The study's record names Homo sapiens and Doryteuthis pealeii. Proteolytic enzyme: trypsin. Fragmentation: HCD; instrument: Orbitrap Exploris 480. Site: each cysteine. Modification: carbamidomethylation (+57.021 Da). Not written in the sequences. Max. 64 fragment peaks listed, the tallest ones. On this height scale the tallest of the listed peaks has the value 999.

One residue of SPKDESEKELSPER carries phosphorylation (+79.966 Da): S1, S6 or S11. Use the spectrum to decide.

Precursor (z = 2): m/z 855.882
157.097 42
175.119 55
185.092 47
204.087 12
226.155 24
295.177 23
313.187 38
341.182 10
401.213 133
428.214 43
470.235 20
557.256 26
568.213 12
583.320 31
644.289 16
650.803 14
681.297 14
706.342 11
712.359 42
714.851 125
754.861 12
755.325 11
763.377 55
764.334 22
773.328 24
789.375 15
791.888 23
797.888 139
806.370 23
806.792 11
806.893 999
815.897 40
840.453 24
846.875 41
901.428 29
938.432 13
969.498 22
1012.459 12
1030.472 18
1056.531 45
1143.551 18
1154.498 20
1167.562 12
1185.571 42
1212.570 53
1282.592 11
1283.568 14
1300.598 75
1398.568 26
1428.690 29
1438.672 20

The position is S11, as in SPKDESEKELS[Phospho]PER. The modification must be on S11, not on S6, to fit b7 at 773.328, b8 at 901.428 and b10 at 1143.551. Compatible with b2 at 185.092, b3 at 313.187 and b4 at 428.214: S11. Not compatible: S1.

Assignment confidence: almost certain
Peak assignments:
157.10 a2
175.12 y1
185.09 b2
226.16 internal PK
295.18 b3-18
313.19 b3
341.18 internal PKD
401.21 y3
428.21 b4
470.24 y4-98
557.26 b5
568.21 y4
583.32 y5-98
644.29 b6
650.80 y11-98^2
681.30 y5
712.36 y6-98
714.85 y12-98^2
755.33 b7-18
763.38 y13-98^2
773.33 b7
806.89 precursor-98^2
840.45 y7-98
846.88 precursor-18^2
901.43 b8
938.43 y7
969.50 y8-98
1012.46 b9-18
1030.47 b9
1056.53 y9-98
1143.55 b10
1154.50 y9
1185.57 y10-98
1212.57 b11-98
1300.60 y11-98
1398.57 y11
1428.69 y12-98
1438.67 b13-98